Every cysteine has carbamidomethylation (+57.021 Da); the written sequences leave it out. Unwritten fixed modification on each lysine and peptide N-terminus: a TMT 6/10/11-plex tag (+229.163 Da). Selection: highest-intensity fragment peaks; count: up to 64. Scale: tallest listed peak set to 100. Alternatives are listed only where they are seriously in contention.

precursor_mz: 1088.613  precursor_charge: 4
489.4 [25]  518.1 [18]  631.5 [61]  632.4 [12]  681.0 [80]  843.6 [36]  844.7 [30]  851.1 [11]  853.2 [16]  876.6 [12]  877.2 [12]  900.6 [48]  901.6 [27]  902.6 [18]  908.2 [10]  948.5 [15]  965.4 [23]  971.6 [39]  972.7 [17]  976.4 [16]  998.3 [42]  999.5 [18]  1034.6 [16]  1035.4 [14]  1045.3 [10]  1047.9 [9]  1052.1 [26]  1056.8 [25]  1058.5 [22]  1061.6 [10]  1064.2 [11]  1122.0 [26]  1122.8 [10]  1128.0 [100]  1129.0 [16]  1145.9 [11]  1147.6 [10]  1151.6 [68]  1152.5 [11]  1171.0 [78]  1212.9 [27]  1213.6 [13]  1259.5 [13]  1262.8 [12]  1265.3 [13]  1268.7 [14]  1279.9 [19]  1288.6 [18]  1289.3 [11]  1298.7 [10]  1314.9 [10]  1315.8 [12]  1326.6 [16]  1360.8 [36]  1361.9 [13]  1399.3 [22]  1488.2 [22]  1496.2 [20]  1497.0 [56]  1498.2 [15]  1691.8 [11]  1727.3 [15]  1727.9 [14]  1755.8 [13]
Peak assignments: [(489.4, "y2 +LK"), (631.5, "y4 +AA"), (843.6, "y6 +PD"), (900.6, "y7 +G"), (971.6, "y8 +A"), (1326.6, "y22²⁺"), (1496.2, "y26²⁺"), (998.3, "y26³⁺"), (1034.6, "b5"), (518.1, "b5²⁺"), (1147.6, "b6 +L"), (1360.8, "b8 +NV"), (681.0, "b8²⁺"), (851.1, "b12²⁺"), (965.4, "b14²⁺ +ID"), (1314.9, "b19²⁺"), (877.2, "b19³⁺"), (1052.1, "b24³⁺"), (1128.0, "b26³⁺ +NI"), (1151.6, "b27³⁺ +A"), (1288.6, "b32³⁺"), (632.4, "y4 isotope"), (972.7, "y8 isotope"), (1361.9, "b8 isotope")]
Plausible peptides:
* KQGFDLNVPGGEIDASLKAPDVDVNIAGPDAALK [90%]
Modified residues: only the fixed ones
Calculated monoisotopic mass: 4350.4246 Da
Share of listed intensity explained: 51%
Backbone bonds with an ion: 12 of 33
Species: Homo sapiens
Order taken from the database: K1-D5, N7-V8, P9-E12, I13-D14, A15-A19, P20-V24, N25-I26, P29-D30, L33-K34

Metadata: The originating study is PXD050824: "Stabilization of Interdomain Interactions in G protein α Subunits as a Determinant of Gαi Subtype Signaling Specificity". Species sampled: Homo sapiens. Digestion enzyme: trypsin. Run on Orbitrap Fusion, fragmented with CID. Fragment masses are of low resolution, good to about 0.5 m/z.